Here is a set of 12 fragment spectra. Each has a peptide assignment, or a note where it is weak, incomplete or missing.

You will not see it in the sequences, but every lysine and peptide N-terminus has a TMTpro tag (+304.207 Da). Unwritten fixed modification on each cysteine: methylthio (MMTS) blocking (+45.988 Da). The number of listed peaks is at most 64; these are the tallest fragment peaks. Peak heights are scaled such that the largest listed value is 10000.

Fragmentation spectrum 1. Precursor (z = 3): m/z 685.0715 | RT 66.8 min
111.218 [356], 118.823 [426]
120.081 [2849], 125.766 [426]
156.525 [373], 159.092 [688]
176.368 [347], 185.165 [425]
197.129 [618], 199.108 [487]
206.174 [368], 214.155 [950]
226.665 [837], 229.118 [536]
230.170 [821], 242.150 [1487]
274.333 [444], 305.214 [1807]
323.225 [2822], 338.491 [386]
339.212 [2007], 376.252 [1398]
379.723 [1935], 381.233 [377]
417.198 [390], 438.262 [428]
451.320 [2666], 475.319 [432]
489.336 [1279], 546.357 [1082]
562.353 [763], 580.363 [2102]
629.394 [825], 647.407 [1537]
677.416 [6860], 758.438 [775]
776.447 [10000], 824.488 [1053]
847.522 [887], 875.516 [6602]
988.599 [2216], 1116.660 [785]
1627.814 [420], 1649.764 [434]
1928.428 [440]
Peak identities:
mz,ion
120.08,Imm-F
214.16,internal-IQ-CO
229.12,internal-EV
242.15,internal-IQ
305.21,tag ion
339.21,y3^2
376.25,b1
451.32,y1
489.34,b2
546.36,b3
562.35,y2-H2O
580.36,y2
629.39,b4-H2O
647.41,b4
677.42,y3
758.44,b5-H2O
776.45,b5
824.49,y4
847.52,a6
875.52,b6
988.60,b7
1116.66,b8
Proposed peptide: ALGTEVIQLFPEK [0.99]
Molecular formula: C83[13C]14H159N17[15N]4O26
Error: -9.2 ppm
From protein: Apoptosis-inducing factor 1, mitochondrial (AIFM1, O95831)

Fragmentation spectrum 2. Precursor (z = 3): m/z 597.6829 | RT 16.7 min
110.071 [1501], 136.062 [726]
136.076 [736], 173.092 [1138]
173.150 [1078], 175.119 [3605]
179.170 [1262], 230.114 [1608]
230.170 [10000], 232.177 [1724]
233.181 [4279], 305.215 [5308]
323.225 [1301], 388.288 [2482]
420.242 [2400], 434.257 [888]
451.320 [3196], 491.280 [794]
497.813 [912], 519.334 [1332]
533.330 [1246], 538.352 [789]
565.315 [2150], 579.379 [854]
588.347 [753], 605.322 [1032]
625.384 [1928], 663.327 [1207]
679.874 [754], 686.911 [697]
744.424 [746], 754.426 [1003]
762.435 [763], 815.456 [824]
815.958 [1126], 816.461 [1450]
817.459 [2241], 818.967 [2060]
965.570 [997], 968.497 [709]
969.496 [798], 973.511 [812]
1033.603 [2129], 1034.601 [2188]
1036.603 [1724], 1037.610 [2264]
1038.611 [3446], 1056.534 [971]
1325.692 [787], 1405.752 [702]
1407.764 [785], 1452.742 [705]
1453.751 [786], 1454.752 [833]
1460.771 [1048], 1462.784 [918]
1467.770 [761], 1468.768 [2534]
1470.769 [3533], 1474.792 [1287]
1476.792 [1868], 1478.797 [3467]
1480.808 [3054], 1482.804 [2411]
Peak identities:
mz,ion
305.22,tag ion
420.24,b1
451.32,y1
491.28,b2
538.35,y2
605.32,b3
625.38,y3
754.43,y4
Proposed peptide: DANKESSK [0.90]
Molecular formula: C58[13C]21H134N14[15N]6O25
Error: -4.8 ppm
From protein: Protein ENL (MLLT1, Q03111)

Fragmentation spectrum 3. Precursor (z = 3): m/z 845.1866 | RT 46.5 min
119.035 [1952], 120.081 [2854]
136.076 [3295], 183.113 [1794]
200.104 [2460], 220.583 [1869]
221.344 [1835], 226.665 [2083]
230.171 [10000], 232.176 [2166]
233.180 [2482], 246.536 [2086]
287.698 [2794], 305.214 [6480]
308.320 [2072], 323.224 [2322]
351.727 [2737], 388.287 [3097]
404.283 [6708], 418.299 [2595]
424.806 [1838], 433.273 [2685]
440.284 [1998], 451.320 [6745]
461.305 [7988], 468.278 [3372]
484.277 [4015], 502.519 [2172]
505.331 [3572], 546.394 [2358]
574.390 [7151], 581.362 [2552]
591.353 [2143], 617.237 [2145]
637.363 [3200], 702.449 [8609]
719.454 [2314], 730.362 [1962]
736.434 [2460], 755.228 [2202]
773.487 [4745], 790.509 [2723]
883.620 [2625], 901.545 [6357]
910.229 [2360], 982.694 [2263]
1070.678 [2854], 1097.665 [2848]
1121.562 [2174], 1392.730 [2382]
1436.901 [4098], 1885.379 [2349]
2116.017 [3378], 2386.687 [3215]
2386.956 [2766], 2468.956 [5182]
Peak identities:
mz,ion
305.21,tag ion
404.28,b1
451.32,y1
461.31,b2
546.39,a3
574.39,b3
702.45,b4
773.49,b5
883.62,y2
901.55,b6
982.69,y3
1097.67,b8
1436.90,y7
Proposed peptide: VGLQAQPVPDEIVKK [0.99]
Molecular formula: C97[13C]21H200N22[15N]6O31
Error: -3.2 ppm
From protein: Ankyrin-3 (ANK3, Q12955)

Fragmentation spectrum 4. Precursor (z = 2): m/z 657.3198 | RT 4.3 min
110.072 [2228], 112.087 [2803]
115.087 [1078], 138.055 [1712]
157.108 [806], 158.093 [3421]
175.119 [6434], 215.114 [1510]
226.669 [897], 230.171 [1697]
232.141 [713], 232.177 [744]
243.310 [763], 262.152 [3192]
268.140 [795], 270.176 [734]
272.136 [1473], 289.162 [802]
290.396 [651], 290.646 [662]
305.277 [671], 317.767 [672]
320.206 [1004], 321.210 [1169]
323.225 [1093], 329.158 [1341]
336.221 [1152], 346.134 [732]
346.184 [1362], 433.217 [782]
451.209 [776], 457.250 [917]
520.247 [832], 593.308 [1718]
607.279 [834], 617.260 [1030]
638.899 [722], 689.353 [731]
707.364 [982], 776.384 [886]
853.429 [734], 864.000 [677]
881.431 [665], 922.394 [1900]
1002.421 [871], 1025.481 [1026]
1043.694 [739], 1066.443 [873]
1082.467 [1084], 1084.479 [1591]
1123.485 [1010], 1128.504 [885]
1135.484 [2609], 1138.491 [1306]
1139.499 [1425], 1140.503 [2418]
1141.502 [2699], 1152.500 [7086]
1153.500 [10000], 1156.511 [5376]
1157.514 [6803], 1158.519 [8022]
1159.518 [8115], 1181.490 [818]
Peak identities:
mz,ion
112.09,Imm-R-NH3
157.11,y1-H2O
158.09,y1-NH3
175.12,y1
215.11,y2-NH3
232.14,y2
272.14,y3-NH3
289.16,y3
329.16,y4-NH3
346.18,y4
433.22,y5
520.25,y6
607.28,y7
689.35,b6-H2O
707.36,b6
776.38,b7-H2O
853.43,a8
881.43,b8
922.39,y12
1025.48,b10
Proposed peptide: SGGGGSSSSGGGR [0.99]
Molecular formula: C43[13C]7H85N17[15N]2O22
Error: -3.2 ppm
From protein: Transcriptional repressor protein YY1 (YY1, P25490)

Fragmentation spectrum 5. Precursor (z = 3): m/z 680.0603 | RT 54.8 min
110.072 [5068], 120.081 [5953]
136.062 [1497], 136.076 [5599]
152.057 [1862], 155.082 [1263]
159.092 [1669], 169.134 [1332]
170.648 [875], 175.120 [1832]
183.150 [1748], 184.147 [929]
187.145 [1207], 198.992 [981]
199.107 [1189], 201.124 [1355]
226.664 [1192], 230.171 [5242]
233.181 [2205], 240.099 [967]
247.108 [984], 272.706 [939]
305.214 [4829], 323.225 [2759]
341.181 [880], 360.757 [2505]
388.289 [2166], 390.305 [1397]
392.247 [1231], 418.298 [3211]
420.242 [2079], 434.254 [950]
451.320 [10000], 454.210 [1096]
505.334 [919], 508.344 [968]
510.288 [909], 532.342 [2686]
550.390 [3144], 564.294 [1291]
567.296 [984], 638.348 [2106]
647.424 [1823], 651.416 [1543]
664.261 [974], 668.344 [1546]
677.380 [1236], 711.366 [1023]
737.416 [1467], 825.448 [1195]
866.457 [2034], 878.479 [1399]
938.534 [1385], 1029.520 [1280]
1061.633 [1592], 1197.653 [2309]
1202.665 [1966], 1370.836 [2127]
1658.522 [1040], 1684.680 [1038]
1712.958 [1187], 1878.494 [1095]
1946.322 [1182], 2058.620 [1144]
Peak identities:
mz,ion
305.21,tag ion
360.76,y3^2
451.32,y1
454.21,b1
567.30,b2
668.34,b3
878.48,b5
1061.63,y6
1370.84,y9
Proposed peptide: CLTPLVPEDLRK [0.65]; something else [0.35]

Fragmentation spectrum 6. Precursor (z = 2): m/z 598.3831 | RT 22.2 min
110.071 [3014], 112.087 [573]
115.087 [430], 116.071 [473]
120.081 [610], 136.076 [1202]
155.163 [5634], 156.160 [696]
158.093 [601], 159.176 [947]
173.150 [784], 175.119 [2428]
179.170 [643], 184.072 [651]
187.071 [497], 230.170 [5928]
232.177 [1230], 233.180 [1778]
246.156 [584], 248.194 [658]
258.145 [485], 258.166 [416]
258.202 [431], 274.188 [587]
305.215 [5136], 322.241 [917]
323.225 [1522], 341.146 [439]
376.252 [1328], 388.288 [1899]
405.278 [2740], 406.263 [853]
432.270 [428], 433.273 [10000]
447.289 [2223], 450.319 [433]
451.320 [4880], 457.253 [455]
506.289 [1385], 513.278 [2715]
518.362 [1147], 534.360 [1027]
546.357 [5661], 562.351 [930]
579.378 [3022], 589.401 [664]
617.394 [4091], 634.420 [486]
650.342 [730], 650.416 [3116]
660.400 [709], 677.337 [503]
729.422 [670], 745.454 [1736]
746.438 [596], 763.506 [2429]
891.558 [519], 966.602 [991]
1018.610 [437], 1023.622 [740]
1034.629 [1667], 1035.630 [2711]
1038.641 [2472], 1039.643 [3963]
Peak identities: no ion series assigned
Proposed peptide: unidentified

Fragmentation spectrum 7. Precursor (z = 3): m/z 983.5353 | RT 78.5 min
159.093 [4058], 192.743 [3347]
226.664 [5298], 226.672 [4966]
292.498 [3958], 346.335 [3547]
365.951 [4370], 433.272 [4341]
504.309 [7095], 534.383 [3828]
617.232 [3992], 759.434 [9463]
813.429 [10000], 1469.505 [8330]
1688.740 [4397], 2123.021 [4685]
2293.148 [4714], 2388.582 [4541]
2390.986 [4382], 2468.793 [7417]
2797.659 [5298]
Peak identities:
mz,ion
433.27,b1
504.31,b2
759.43,b5
813.43,y7
Proposed peptide: QAPASPQEAALDLDVVLIPPPEAFR [0.60]; something else [0.40]

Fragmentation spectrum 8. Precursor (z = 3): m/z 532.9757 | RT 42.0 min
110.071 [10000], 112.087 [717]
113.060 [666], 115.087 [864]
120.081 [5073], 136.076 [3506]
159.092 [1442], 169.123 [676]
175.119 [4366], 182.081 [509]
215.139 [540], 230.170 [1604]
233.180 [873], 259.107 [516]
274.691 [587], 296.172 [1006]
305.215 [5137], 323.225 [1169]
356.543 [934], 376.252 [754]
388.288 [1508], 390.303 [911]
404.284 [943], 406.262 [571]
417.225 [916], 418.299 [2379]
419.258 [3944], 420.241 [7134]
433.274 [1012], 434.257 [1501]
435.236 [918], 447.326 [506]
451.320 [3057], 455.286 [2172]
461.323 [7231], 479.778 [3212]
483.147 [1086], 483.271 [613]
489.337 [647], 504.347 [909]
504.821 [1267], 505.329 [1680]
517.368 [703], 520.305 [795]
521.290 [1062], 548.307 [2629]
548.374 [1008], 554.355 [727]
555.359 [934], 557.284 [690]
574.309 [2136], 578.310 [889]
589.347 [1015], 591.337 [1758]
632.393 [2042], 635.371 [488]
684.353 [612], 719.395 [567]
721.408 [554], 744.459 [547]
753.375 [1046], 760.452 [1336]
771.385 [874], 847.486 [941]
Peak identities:
mz,ion
112.09,Imm-R-NH3
120.08,Imm-F
136.08,Imm-Y
175.12,y1
296.17,y4^2
305.22,tag ion
417.23,internal-PYR
420.24,b1
483.27,y7^2
505.33,a2
574.31,y4-NH3
589.35,y9^2
591.34,y4
632.39,b3
760.45,b4
Proposed peptide: DIVQFVPYRR [0.50]; something else [0.50]

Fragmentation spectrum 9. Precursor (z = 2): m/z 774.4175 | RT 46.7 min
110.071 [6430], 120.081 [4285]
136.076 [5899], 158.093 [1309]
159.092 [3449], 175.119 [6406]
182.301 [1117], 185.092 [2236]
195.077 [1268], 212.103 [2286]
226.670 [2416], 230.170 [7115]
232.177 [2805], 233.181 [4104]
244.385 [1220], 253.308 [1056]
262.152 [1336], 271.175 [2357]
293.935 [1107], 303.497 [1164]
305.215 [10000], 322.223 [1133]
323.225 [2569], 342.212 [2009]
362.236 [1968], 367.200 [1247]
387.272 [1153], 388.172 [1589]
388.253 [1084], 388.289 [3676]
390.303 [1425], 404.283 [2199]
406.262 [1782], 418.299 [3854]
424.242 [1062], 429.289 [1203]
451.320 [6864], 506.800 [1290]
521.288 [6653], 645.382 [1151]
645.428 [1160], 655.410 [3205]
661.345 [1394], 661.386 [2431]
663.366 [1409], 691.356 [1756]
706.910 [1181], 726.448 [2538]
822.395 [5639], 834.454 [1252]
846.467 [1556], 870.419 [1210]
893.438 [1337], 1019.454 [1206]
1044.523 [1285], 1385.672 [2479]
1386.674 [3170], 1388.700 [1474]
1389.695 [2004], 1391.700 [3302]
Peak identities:
mz,ion
120.08,Imm-F
159.09,Imm-W
305.22,tag ion
406.26,b1
451.32,y1
521.29,b2
655.41,y3
726.45,y4
822.40,b4
893.44,b5
Proposed peptide: TDWDAGFK [0.65]; something else [0.35]

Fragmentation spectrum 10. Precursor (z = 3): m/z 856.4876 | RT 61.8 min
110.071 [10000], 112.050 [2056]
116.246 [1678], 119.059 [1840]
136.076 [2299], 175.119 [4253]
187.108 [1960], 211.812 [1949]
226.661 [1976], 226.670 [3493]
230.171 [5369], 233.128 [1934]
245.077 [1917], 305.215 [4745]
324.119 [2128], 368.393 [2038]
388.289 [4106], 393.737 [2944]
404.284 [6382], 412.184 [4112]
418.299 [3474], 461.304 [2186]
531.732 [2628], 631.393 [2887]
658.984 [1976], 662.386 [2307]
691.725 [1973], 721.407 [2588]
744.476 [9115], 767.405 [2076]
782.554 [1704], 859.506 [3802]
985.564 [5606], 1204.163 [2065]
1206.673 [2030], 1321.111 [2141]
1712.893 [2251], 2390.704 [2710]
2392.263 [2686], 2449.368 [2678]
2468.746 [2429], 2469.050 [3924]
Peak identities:
mz,ion
175.12,y1
305.22,tag ion
418.30,b1
631.39,y5
721.41,b4
744.48,y6
859.51,y7
Proposed peptide: ITSDEPLTKDDIPVFLR [0.90]
Molecular formula: C104[13C]14H193N23[15N]4O35
Error: -3.7 ppm
From protein: Ataxin-10 (ATXN10, Q9UBB4)

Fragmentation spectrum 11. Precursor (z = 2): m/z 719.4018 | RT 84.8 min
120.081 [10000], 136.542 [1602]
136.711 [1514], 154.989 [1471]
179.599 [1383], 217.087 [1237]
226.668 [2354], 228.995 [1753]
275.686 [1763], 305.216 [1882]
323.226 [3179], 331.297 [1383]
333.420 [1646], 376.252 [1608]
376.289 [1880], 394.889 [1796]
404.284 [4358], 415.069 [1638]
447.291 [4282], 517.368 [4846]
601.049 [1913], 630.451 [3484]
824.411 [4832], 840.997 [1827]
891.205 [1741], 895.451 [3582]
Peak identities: no ion series assigned
Proposed peptide: no confident match

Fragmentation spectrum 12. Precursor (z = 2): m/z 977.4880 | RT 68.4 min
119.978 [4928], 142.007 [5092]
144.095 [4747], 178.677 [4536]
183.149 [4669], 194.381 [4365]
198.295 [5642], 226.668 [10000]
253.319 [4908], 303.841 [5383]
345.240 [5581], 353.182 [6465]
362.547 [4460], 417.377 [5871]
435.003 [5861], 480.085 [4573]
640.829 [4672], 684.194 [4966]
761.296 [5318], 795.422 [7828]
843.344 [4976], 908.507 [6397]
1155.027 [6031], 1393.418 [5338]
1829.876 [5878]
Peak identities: no ion series assigned
Proposed peptide: not identified

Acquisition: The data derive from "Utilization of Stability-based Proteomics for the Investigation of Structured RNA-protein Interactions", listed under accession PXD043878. The specimen is from Homo sapiens. Sample details: strain: LNCaP; material: nuclear lysate. Proteins were digested with trypsin. The spectra come from Orbitrap Exploris 480, and fragmentation was by HCD.